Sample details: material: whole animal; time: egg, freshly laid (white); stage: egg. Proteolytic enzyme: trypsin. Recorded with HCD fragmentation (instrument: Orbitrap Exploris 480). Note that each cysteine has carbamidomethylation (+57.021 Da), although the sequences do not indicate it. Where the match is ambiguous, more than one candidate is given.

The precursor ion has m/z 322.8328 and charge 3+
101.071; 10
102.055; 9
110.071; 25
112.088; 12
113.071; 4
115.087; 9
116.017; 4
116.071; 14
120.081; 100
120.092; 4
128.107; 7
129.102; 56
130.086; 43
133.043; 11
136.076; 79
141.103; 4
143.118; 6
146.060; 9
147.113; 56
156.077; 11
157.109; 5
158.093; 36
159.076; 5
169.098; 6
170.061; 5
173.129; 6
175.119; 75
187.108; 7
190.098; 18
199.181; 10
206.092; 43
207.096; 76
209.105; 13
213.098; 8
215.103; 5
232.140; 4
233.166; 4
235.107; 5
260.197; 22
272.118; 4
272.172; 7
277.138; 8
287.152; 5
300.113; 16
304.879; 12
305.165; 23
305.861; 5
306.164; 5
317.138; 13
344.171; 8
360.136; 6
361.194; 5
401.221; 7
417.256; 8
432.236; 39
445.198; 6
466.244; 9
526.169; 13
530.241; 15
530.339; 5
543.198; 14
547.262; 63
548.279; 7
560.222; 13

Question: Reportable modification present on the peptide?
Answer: Negative.

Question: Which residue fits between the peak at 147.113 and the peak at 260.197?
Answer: gap=113.084; residue=leucine or isoleucine (L/I); residue mass=113.084

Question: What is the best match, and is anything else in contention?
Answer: CRQDFLK
ID confidence: secure

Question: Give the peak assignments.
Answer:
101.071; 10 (immonium Q)
102.055; 9 (?)
110.071; 25 (?)
112.088; 12 (immonium R-NH3)
113.071; 4 (?)
115.087; 9 (?)
116.017; 4 (?)
116.071; 14 (?)
120.081; 100 (immonium F)
120.092; 4 (?)
128.107; 7 (?)
129.102; 56 (y1-H2O)
130.086; 43 (y1-NH3)
133.043; 11 (a1)
136.076; 79 (?)
141.103; 4 (?)
143.118; 6 (?)
146.060; 9 (?)
147.113; 56 (y1)
156.077; 11 (?)
157.109; 5 (?)
158.093; 36 (?)
159.076; 5 (?)
169.098; 6 (?)
170.061; 5 (?)
173.129; 6 (?)
175.119; 75 (?)
187.108; 7 (?)
190.098; 18 (?)
199.181; 10 (?)
206.092; 43 (?)
207.096; 76 (?)
209.105; 13 (?)
213.098; 8 (?)
215.103; 5 (?)
232.140; 4 (?)
233.166; 4 (?)
235.107; 5 (?)
260.197; 22 (y2)
272.118; 4 (?)
272.172; 7 (?)
277.138; 8 (?)
287.152; 5 (?)
300.113; 16 (b2-NH3)
304.879; 12 (?)
305.165; 23 (?)
305.861; 5 (?)
306.164; 5 (?)
317.138; 13 (b2)
344.171; 8 (?)
360.136; 6 (?)
361.194; 5 (?)
401.221; 7 (?)
417.256; 8 (?)
432.236; 39 (?)
445.198; 6 (b3)
466.244; 9 (?)
526.169; 13 (?)
530.241; 15 (?)
530.339; 5 (?)
543.198; 14 (b4-NH3)
547.262; 63 (int(RQDF))
548.279; 7 (?)
560.222; 13 (b4)

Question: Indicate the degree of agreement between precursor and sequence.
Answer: Calc. m/z 322.8324, error +1.3 ppm.

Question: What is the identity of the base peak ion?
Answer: m/z 120.081 represents immonium F, namely the immonium ion of phenylalanine.

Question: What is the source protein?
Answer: Large ribosomal subunit protein eL21 (RpL21, Q5UAR8), residues 101 to 107.

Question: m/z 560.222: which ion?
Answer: m/z 560.222 = b4; the first 4 residues (CRQD), charge 1+.